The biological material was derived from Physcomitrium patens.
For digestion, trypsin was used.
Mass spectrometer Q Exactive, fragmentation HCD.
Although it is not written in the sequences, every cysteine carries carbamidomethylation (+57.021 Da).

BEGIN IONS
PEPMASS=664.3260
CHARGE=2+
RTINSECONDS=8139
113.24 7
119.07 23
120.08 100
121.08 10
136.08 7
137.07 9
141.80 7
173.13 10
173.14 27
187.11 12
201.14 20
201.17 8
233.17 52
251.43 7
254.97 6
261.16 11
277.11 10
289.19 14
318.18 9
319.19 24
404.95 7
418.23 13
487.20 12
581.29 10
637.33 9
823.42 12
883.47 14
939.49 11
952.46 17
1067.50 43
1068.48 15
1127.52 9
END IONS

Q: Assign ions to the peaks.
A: 289.19 [y3] | 418.23 [y4] | 581.29 [y5] | 823.42 [y7] | 952.46 [y8] | 1067.50 [y9] | 261.16 [b2] | 233.17 [a2] | 487.20 [DEEL internal] | 120.08 [imm(F)] | 136.08 [imm(Y)]

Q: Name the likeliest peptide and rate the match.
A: LFDEELYEAAK
Estimated confidence: secure
Lower-ranked matches: none close